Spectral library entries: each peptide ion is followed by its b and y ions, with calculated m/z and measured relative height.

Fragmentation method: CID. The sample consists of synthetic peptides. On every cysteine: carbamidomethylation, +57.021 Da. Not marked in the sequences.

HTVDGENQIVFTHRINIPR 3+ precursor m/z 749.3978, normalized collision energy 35
239.114	5	b2
250.153	1	y4²⁺
272.172	2	y2
320.140	2	b6²⁺
338.182	1	b3
385.256	1	y3
441.191	1	b8²⁺
453.209	4	b4
453.275	4	y7²⁺
499.299	1	y4
503.799	1	y8²⁺
510.231	1	b5
547.267	1	b10²⁺
577.333	3	y9²⁺
612.383	2	y5
626.867	3	y10²⁺
639.273	2	b6
671.325	1	b12²⁺
683.409	2	y11²⁺
753.316	1	b7
768.484	1	y6
804.460	13	y13²⁺
817.905	1	b14²⁺
868.981	3	y14²⁺
874.447	1	b15²⁺
881.375	1	b8
897.492	60	y15²⁺
905.543	1	y7
931.469	1	b16²⁺
955.006	46	y16²⁺
988.011	3	b17²⁺
994.459	1	b9
1004.540	100	y17²⁺
1006.590	1	y8
1036.537	3	b18²⁺
1055.064	50	y18²⁺
1093.527	1	b10
1153.659	1	y9
1240.596	1	b11
1252.727	1	y10
1341.643	1	b12

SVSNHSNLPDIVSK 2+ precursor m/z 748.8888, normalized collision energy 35
234.145	20	y2
274.140	1	b3
333.213	22	y3
386.234	3	y7²⁺
388.183	4	b4
420.204	4	b8²⁺
443.256	31	y8²⁺
446.297	50	y4
486.772	4	y9²⁺
525.242	31	b5
526.244	100	b10²⁺
555.301	26	y10²⁺
561.324	11	y5
582.786	18	b11²⁺
612.274	26	b6
612.323	26	y11²⁺
632.320	4	b12²⁺
655.839	96	y12²⁺
658.377	99	y6
705.373	12	y13²⁺
726.317	26	b7
771.461	16	y7
839.401	81	b8
885.504	20	y8
936.453	5	b9
972.536	69	y9
1051.480	49	b10
1109.595	25	y10
1164.564	24	b11
1223.638	3	y11
1263.633	55	b12
1310.670	7	y12
1350.665	8	b13

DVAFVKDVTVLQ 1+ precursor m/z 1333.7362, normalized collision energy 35
433.208	5	b4
532.277	11	b5
559.345	1	y5
660.372	19	b6
674.372	2	y6
775.398	21	b7
802.467	9	y7
874.467	54	b8
901.535	5	y8
975.515	20	b9
1048.604	5	y9
1074.583	86	b10
1119.641	4	y10
1187.667	100	b11
1218.709	13	y11

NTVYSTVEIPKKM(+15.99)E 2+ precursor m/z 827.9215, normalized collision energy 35
295.096	4	y2
315.166	6	b3
423.191	10	y3
478.230	5	b4
495.270	2	y8²⁺
545.794	2	y9²⁺
551.286	4	y4
565.262	3	b5
648.339	100	y5
666.309	6	b6
670.842	10	y11²⁺
720.376	24	y12²⁺
754.395	67	b13²⁺
761.423	29	y6
765.378	7	b7
770.900	9	y13²⁺
890.465	23	y7
894.420	10	b8
989.534	30	y8
1007.504	10	b9
1090.581	13	y9
1104.557	1	b10
1177.613	20	y10
1232.652	1	b11
1340.677	19	y11
1360.747	10	b12
1439.745	3	y12
1507.782	1	b13

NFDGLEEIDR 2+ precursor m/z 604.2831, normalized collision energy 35
175.119	2	y1
262.119	28	b2
290.146	11	y2
331.161	1	y5²⁺
377.146	11	b3
403.230	14	y3
434.167	5	b4
532.273	24	y4
547.251	35	b5
547.262	35	y9²⁺
661.315	47	y5
676.294	8	b6
774.399	10	y6
805.336	5	b7
831.421	35	y7
918.420	9	b8
946.448	100	y8
1033.447	4	b9
1093.516	1	y9

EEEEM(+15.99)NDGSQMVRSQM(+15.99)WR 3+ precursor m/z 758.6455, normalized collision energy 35
259.092	5	b2
318.650	1	y4²⁺
361.198	4	y2
388.135	6	b3
440.216	27	y6²⁺
489.751	13	y7²⁺
508.234	4	y3
517.178	2	b4
555.271	21	y8²⁺
619.300	19	y9²⁺
636.292	4	y4
662.816	16	y10²⁺
664.213	6	b5
691.327	45	y11²⁺
723.324	16	y5
748.840	76	y12²⁺
776.306	2	b13²⁺
805.862	100	y13²⁺
879.379	82	y14²⁺
879.425	82	y6
883.851	1	b15²⁺
893.283	2	b7
943.901	37	y15²⁺
950.304	3	b8
957.369	2	b16²⁺
978.494	2	y7
1008.422	19	y16²⁺
1037.336	1	b9
1050.409	2	b17²⁺
1072.943	2	y17²⁺
1109.534	1	y8
1165.395	1	b10
1237.593	1	y9
1296.435	1	b11
1324.625	1	y10

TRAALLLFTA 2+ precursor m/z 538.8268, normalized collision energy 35
191.103	19	y2
257.161	1	b5²⁺
258.156	1	b2
329.193	1	b3
338.171	23	y3
370.245	2	b7²⁺
400.230	2	b4
443.779	25	b8²⁺
451.255	13	y4
488.303	1	y9²⁺
494.303	100	b9²⁺
513.314	8	b5
564.339	5	y5
626.398	27	b6
677.423	1	y6
739.482	51	b7
748.460	1	y7
819.497	2	y8
886.551	52	b8
987.599	1	b9

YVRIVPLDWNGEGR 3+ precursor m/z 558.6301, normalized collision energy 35
175.119	4	y1
181.095	1	y3²⁺
232.140	7	y2
263.139	1	b2
266.627	2	y5²⁺
266.666	2	b4²⁺
316.200	11	b5²⁺
359.667	32	y6²⁺
361.183	6	y3
364.726	27	b6²⁺
417.180	15	y7²⁺
418.204	76	y4
419.240	16	b3
421.268	39	b7²⁺
478.782	50	b8²⁺
522.249	100	y9²⁺
532.247	64	y5
532.324	64	b4
571.783	47	y10²⁺
571.821	47	b9²⁺
628.843	80	b10²⁺
631.393	65	b5
657.354	10	b11²⁺
706.376	10	y12²⁺
718.327	30	y6
721.875	10	b12²⁺
728.445	6	b6
755.910	5	y13²⁺
833.354	20	y7
841.529	22	b7
946.438	3	y8
956.556	31	b8
1043.490	7	y9
1142.559	2	y10
1142.636	2	b9

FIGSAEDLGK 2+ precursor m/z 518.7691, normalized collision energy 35
147.113	1	y1
204.134	1	y2
261.160	22	b2
281.148	1	y5²⁺
317.218	2	y3
318.181	2	b3
360.182	1	y7²⁺
405.213	2	b4
432.245	1	y4
445.235	1	y9²⁺
476.250	1	b5
561.288	4	y5
605.293	1	b6
632.325	5	y6
719.357	4	y7
720.320	3	b7
776.378	100	y8
833.404	1	b8
889.463	1	y9
890.425	1	b9

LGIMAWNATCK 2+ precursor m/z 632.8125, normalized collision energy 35
284.197	16	b3
297.139	1	y5²⁺
307.143	8	y2
390.179	2	y6²⁺
408.191	24	y3
415.237	9	b4
479.228	17	y4
486.274	26	b5
491.218	7	y8²⁺
547.760	23	y9²⁺
576.270	7	y10²⁺
593.271	42	y5
672.354	19	b6
779.350	100	y6
786.397	5	b7
850.388	86	y7
857.434	9	b8
958.482	6	b9
981.428	67	y8
1094.512	3	y9
1118.512	11	b10
1151.534	5	y10

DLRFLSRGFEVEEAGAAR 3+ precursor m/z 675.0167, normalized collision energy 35
223.130	4	y5²⁺
229.118	12	b2
246.156	8	y2
317.193	4	y3
323.190	2	b5²⁺
352.172	1	y7²⁺
366.706	4	b6²⁺
374.215	32	y4
385.219	11	b3
444.756	24	b7²⁺
445.252	100	y5
466.228	3	y9²⁺
473.267	8	b8²⁺
532.288	15	b4
539.762	20	y10²⁺
568.273	5	y11²⁺
574.294	73	y6
611.322	56	b10²⁺
645.372	25	b5
646.323	27	y12²⁺
660.857	50	b11²⁺
689.839	12	y13²⁺
703.337	56	y7
725.378	45	b12²⁺
732.404	15	b6
746.381	29	y14²⁺
789.899	49	b13²⁺
802.405	62	y8
819.915	98	y15²⁺
825.418	21	b14²⁺
853.928	26	b15²⁺
888.505	14	b7
889.447	38	b16²⁺
897.966	5	y16²⁺
924.966	66	b17²⁺
931.448	11	y9
945.526	6	b8
954.508	2	y17²⁺
1078.516	8	y10
1092.595	2	b9
1135.538	31	y11
1649.828	1	b14

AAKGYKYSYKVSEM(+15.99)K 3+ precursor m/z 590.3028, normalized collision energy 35
212.099	2	y3²⁺
246.134	1	b5²⁺
271.176	3	b3
294.148	17	y2
305.149	1	y5²⁺
310.182	2	b6²⁺
328.198	4	b4
369.197	3	y6²⁺
391.713	3	b7²⁺
423.191	1	y3
435.229	1	b8²⁺
450.728	2	y7²⁺
491.261	13	b5
494.244	4	y8²⁺
510.223	23	y4
516.761	3	b9²⁺
575.776	6	y9²⁺
580.809	25	b10²⁺
609.291	23	y5
619.356	5	b6
630.343	14	b11²⁺
639.824	4	y10²⁺
673.859	5	b12²⁺
721.355	12	y11²⁺
737.386	60	y6
738.380	76	b13²⁺
749.866	100	y12²⁺
782.420	13	b7
811.898	14	b14²⁺
813.913	27	y13²⁺
849.432	1	y14²⁺
869.452	5	b8
900.450	3	y7
987.482	4	y8
1032.515	7	b9
1150.545	3	y9
1160.610	1	b10
1259.678	1	b11
1278.640	1	y10
1346.710	1	b12
1475.753	1	b13

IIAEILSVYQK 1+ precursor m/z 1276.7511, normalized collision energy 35
427.255	42	b4
438.235	27	y3
537.303	41	y4
540.339	60	b5
624.335	100	y5
653.423	33	b6
737.419	61	y6
740.455	8	b7
839.524	18	b8
850.503	47	y7
979.546	25	y8
1002.587	17	b9
1050.583	37	y9
1130.646	7	b10
1163.667	5	y10